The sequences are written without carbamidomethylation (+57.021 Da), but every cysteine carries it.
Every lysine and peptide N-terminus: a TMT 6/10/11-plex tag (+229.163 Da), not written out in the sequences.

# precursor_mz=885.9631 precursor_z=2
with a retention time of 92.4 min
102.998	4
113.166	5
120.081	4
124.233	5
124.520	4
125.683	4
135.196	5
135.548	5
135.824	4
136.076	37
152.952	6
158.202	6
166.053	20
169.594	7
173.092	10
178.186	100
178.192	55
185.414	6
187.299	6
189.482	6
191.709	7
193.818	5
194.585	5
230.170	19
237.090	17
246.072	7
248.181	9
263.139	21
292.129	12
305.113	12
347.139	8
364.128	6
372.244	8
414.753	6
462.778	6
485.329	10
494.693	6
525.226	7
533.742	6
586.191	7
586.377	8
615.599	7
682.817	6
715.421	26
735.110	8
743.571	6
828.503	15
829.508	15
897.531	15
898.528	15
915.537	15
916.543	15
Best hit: AALTELSLGSAYQAM(ox) (high, 99%)
Chemical formula: C74[13C]4H128N17[15N]O26S; Calculated monoisotopic mass: 1769.9072 Da; Precursor error: +2.5 ppm; Explained intensity: 40%; Backbone bonds with an ion: 8 of 14; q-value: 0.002; Protein match: Apolipoprotein B-100 (APOB, P04114); Specificity: one end was not made by the enzyme; Order taken from the database: A1-A2, L8-Q13
Assigned peaks: immonium Y 136.08, b5 715.42, y1 166.05, cleaved tag 230.17, y2 237.09, b7-H2O isotope 898.53, b7 isotope 916.54, b7-H2O 897.53, b6 isotope 829.51, b6 828.50, b7 915.54, b3 485.33, y2-CH4SO 173.09, y3-H2O 347.14, b2 372.24, b4 586.38

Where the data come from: Sample source (organism): Homo sapiens. The sample was digested using trypsin. Mass spectrometer: Q Exactive. Fragmentation method: HCD.